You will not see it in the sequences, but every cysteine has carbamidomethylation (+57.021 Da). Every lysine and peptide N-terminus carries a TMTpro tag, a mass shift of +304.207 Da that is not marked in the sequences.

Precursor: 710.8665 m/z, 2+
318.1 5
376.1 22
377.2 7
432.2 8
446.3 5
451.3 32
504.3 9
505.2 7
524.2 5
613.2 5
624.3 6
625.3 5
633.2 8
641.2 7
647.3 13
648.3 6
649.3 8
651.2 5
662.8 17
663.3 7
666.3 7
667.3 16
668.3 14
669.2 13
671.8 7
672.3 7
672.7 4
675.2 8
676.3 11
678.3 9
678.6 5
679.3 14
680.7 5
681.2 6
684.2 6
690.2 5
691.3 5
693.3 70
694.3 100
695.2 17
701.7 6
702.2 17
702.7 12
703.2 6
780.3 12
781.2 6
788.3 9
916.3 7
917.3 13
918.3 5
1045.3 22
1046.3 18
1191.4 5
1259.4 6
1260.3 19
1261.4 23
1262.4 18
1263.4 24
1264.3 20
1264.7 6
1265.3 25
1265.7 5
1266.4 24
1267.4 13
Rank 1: AQHFQENSR
How sure: 90%
Chemical formula: C54[13C]7H94N18[15N]2O19
Precursor error: +0.3 ppm
Intensity explained: 20%
Backbone bonds with an ion: 5 of 8
Organism: Homo sapiens
Peak labels: 633.2 is y5 | 780.3 is y6 | 917.3 is y7 | 1045.3 is y8 | 504.3 is b2 | 641.2 is b3 | 788.3 is b4 | 916.3 is b5 | 624.3 is b3-NH3 | 613.2 is a3 | 376.1 is b1 or y3 | 701.7 is p-H2O(2+) | 702.7 is p-NH3(2+) | 781.2 is y6 iso1 | 918.3 is y7 iso1 | 1046.3 is y8 iso1

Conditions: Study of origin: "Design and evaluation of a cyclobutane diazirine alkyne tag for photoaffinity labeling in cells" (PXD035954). Organism(s): Homo sapiens. The protein sample was treated with trypsin for digestion. Instrument and fragmentation method: Orbitrap Fusion Lumos, CID. The fragment scans are low resolution (about ±0.5 m/z).